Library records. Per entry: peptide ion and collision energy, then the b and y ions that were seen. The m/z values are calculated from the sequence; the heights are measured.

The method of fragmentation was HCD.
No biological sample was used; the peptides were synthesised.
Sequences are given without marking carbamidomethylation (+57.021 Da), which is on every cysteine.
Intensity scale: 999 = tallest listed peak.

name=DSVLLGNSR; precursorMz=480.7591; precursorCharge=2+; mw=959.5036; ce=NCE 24
#Peak m/z, RelativeIntensity, Annotation
175.119, 7, y1
203.066, 93, b2
262.151, 19, y2
273.653, 6, y5^2
302.135, 372, b3
330.195, 43, y6^2
376.194, 45, y3
379.730, 68, y7^2
415.219, 337, b4
433.215, 999, y4
528.303, 93, b5
546.299, 855, y5
585.324, 5, b6
659.383, 746, y6
699.367, 2, b7
758.452, 70, y7
END

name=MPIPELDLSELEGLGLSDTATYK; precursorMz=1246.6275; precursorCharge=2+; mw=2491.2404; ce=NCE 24
#Peak m/z, RelativeIntensity, Annotation
147.113, 32, y1
229.101, 65, b2
310.176, 75, y2
342.185, 408, b3
411.224, 98, y3
439.237, 16, b4
482.261, 44, y4
568.280, 53, b5
583.309, 125, y5
681.364, 91, b6
698.336, 62, y6
785.368, 145, y7
796.391, 108, b7
898.452, 67, y8
909.475, 99, b8
955.473, 338, y9
996.507, 49, b9
1027.512, 25, y19^2
1068.557, 49, y10
1076.039, 999, y20^2
1125.579, 348, y11
1132.581, 120, y21^2
1181.107, 56, y22^2
1238.634, 287, b11
1254.621, 172, y12
1367.676, 238, b12
1367.705, 238, y13
1424.698, 29, b13
1496.748, 75, y14
1537.782, 98, b14
1583.780, 140, y15
1696.864, 73, y16
1707.887, 27, b16
1794.919, 15, b17
1811.891, 81, y17
1909.946, 29, b18
1924.975, 16, y18
END

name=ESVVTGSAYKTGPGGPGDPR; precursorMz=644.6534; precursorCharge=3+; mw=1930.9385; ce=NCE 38
#Peak m/z, RelativeIntensity, Annotation
175.119, 119, y1
217.082, 58, b2
271.140, 9, y5^2
272.172, 999, y2
316.150, 48, b3
415.219, 10, b4
541.273, 8, y5
598.294, 9, y6
601.302, 8, y12^2
655.316, 9, y7
680.336, 6, y14^2
708.847, 10, y15^2
752.369, 36, y8
759.371, 12, y16^2
809.390, 53, y9
910.438, 57, y10
1038.533, 18, y11
1201.596, 8, y12
END

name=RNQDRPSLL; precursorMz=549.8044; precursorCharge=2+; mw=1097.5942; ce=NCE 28
#Peak m/z, RelativeIntensity, Annotation
132.102, 102, y1
245.186, 83, y2
271.151, 25, b2
335.673, 411, b5^2
384.199, 24, b6^2
399.210, 44, b3
427.715, 76, b7^2
429.271, 197, y4
484.257, 282, b8^2
514.237, 999, b4
585.372, 910, y5
670.338, 127, b5
700.399, 34, y6
942.500, 190, y8
END

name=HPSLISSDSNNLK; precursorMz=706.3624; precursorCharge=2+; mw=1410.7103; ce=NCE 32
#Peak m/z, RelativeIntensity, Annotation
147.113, 221, y1
235.119, 999, b2
260.197, 88, y2
374.240, 50, y3
548.319, 39, b5
575.315, 132, y5
633.310, 27, b12^2
637.833, 139, y12^2
690.342, 59, y6
777.374, 75, y7
837.410, 33, b8
864.406, 236, y8
924.442, 24, b9
977.490, 148, y9
1038.485, 30, b10
1090.574, 91, y10
1152.528, 41, b11
1177.606, 243, y11
1274.659, 159, y12
END